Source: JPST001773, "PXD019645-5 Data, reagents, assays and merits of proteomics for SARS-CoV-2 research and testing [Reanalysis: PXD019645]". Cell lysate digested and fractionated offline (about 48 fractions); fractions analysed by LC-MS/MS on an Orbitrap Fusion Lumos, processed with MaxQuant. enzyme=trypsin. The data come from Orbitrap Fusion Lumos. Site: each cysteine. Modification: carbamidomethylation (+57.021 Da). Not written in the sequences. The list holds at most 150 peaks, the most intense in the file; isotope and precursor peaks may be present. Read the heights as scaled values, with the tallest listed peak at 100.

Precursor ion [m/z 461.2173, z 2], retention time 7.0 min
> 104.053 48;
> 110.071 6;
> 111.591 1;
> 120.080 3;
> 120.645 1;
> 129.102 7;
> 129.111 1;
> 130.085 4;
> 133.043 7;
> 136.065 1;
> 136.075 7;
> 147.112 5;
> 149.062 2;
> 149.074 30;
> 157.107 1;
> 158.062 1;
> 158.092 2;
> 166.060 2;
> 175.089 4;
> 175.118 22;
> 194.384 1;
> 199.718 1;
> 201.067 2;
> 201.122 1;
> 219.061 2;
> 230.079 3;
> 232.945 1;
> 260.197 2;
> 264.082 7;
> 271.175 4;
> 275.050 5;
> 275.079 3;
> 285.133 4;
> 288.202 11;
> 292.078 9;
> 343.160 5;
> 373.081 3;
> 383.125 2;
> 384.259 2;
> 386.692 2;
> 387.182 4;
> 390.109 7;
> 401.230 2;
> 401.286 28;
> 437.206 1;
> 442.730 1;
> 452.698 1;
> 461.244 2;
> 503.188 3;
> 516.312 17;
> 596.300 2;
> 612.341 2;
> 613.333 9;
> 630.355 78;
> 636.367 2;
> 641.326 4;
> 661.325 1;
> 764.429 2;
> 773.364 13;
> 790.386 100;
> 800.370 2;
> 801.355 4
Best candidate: MCNDLLR
Est. probability: 99%
Alternatives: n/a
Molecular formula: C36H64N12O12S2
Monoisotopic mass: 920.4208 Da
Error: -0.8 ppm
Share of listed intensity explained: 76%
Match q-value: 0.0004
Residues whose order the peaks leave open: none
Annotation:
  104.053 immonium M
  133.043 immonium C(cam)
  157.107 y1-H2O+
  158.092 y1-NH3+
  175.118 y1+
  230.079 internal-ND
  264.082 a2+
  271.175 y2-NH3+
  275.079 internal-CN
  288.202 y2+
  292.078 b2+
  343.160 internal-NDL
  384.259 y3-NH3+
  386.692 y6-H2O++
  387.182 y6-NH3++
  390.109 internal-CND
  401.286 y3+
  503.188 internal-CNDL
  516.312 y4+
  612.341 y5-H2O+
  613.333 y5-NH3+
  630.355 y5+
  773.364 y6-NH3+
  790.386 y6+